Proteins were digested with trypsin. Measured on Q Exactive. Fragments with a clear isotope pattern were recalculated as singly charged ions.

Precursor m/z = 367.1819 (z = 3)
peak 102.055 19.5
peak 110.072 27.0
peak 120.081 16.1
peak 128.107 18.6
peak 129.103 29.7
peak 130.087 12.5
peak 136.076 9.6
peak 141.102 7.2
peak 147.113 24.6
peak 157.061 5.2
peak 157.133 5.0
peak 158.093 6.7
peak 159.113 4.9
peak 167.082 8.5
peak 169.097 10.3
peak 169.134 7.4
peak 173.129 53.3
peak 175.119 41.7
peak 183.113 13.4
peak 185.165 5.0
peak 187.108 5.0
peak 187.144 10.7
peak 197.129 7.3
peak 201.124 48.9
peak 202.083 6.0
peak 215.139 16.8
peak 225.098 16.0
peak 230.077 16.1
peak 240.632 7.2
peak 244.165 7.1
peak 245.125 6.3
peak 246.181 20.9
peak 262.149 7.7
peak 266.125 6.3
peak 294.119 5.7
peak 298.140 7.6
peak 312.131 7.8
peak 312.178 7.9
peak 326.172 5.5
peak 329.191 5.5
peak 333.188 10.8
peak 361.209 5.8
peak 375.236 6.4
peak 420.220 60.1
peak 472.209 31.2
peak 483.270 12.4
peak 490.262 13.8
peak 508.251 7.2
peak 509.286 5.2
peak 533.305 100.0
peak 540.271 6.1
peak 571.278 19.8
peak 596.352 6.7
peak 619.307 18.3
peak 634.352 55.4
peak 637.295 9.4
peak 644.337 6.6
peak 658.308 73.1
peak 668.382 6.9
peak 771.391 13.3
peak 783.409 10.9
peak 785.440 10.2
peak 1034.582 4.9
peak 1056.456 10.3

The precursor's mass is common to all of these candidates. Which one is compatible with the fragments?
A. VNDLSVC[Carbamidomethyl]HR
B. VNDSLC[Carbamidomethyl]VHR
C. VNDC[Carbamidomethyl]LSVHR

A, sequence VNDLSVC[Carbamidomethyl]HR. Count of matched b and y ions: 6 for A, 4 for B and 3 for C.

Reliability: confident, 99%
Peak annotations: {"y1+": 175.119, "y2+": 312.178, "y3+": 472.209, "y4+": 571.278, "y5+": 658.308, "y6+": 771.391, "y1-NH3+": 158.093, "immonium H": 110.072}